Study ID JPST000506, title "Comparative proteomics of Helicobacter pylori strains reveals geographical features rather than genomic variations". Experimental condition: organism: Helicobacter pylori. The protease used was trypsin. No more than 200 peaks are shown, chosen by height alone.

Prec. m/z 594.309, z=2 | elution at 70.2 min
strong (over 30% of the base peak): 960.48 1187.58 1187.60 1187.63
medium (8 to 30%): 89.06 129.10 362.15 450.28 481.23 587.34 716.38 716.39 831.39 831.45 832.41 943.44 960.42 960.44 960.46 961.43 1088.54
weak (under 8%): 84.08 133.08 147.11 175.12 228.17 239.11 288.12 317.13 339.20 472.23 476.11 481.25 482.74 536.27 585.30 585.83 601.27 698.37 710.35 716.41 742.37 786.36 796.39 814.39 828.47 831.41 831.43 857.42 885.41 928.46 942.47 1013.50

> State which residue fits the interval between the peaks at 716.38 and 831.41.
The two peaks differ by 115.03; this matches aspartate (D), residue mass 115.03.

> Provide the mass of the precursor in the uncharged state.
A neutral mass of 1186.603 Da follows from (m/z − 1.00728) × 2.

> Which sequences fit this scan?
VKEDEHFKR
Chance of being right: 0.99
Alternatives: none

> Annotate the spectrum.
y3 +FKR = 450.28, y4 +H = 587.34, y5 +E = 716.38, y6 +D = 831.41, y7 +E = 960.46, y8 +K = 1088.54, b2 +VK = 228.17, b5 +EDE = 601.27, b7 +HF = 885.41, b8 +K = 1013.50, y5-18 = 698.37, y6-17 = 814.39, y7-17 = 943.44, y8-17^2+ = 536.27, b3-18 = 339.20, a7 = 857.42, precursor-18^2+ = 585.30